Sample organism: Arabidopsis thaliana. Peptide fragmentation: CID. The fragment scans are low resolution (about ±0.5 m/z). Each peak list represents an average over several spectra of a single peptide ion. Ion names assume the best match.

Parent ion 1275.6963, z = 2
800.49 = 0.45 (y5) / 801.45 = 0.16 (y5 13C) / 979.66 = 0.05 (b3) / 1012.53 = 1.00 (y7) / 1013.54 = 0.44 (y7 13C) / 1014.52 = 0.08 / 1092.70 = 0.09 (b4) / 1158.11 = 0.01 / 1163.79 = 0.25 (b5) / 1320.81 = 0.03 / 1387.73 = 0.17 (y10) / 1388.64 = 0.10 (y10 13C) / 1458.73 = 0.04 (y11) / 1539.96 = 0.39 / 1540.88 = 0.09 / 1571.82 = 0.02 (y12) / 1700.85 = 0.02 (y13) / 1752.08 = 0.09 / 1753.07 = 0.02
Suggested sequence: [+304.2054]-LK[+304.2054]ELAPYDPDWYYIR - highly likely, 90%
Theoretical neutral mass: 2549.3780 Da
Intensity explained: 80%
Residues whose order the peaks leave open: L1-K2, P6-D8, P9-D10, W11-R15